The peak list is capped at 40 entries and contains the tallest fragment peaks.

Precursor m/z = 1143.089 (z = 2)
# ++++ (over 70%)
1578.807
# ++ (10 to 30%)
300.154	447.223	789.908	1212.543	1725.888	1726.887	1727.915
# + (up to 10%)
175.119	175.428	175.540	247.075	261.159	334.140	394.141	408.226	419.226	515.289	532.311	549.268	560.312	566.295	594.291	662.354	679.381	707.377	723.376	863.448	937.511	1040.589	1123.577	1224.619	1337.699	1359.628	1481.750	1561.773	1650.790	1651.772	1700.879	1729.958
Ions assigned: 175.119 [y1] | 261.159 [int FL] | 300.154 [b3] | 334.140 [int GEF] | 408.226 [int FLF] | 419.226 [a4] | 447.223 [b4] | 532.311 [a5] | 560.312 [b5] | 679.381 [a6] | 707.377 [b6] | 723.376 [y7] | 789.908 [y16++] | 863.448 [y17++] | 937.511 [y9] | 1123.577 [y11] | 1224.619 [y12] | 1337.699 [y13] | 1481.750 [y15] | 1561.773 [y16-NH3] | 1578.807 [y16] | 1725.888 [y17] | 1726.887 [y17 iso1]
Likeliest peptide: LGEFLFPGSLTGETLGSFSGLR
How sure: 99%
Modifications: none
Chemical formula: C105H161N25O32
Calculated monoisotopic mass: 2284.1739 Da
Explained intensity: 73%
Cleavages seen: 11 of 21
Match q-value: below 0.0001
Order not fixed by the main ion series: L1-E3, G8-S9, G12-E13, T14-L15, G16-L21

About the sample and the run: This sample is of Cricetulus griseus origin. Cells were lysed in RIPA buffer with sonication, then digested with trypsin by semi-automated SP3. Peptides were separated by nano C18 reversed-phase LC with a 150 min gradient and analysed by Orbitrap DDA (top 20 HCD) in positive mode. Sample details: strain: CHO-K1 (monoclonal antibody producing); material: cells; medium: SFM-II; treatment: temperature shift to 31 °C. The sample was digested using trypsin. Setup: Orbitrap Eclipse, HCD.